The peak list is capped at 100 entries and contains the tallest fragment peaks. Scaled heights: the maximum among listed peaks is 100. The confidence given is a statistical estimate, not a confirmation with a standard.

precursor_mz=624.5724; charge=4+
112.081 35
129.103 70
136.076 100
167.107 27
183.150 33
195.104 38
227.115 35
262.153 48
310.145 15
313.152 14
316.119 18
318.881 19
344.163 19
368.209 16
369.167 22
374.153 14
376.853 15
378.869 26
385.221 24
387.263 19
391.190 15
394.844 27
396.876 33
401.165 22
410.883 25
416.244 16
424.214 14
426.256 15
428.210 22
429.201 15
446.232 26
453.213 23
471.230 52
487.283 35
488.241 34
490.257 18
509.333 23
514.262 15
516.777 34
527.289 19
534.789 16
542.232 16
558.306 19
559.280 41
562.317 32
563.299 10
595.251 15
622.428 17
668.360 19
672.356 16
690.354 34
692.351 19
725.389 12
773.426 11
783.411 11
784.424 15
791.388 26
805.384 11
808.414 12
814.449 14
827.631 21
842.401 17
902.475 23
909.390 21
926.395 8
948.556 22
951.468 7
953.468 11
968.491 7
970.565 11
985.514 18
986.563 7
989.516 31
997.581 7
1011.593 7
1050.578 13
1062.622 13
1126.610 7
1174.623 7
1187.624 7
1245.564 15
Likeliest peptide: KMTEMGIKPIIGIETYMAPESR (fairly high, 90%)
Modified residues: none; Molecular formula: C109H183N27O33S3; Theoretical neutral mass: 2494.2634 Da; Error: -1.2 ppm; Matched intensity: 17%; Backbone bonds with an ion: 6 of 21; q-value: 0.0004; From protein: DNA-directed DNA polymerase (Cgl2130, Q8NNQ8); Observed mass: 2494.260 Da
Marked peaks: 136.076 immonium Y, 262.153 y2, 344.163 b3-NH3, 391.190 y3, 488.241 y4, 542.232 y9++, 559.280 y5, 791.388 b7

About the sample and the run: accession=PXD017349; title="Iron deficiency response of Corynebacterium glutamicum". In terms of species, the sample is from Corynebacterium glutamicum ATCC 13032. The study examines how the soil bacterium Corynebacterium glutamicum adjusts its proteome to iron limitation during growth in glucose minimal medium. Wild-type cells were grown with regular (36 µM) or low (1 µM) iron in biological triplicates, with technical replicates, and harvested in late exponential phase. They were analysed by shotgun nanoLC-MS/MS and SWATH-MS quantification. Conditions of this sample: strain: ATCC 13032; genotype: wild type; material: cells; medium: glucose minimal medium; time: late exponential phase; treatment: regular iron; dose: 36 µM iron. Enzyme: trypsin. Instrument = TripleTOF 6600.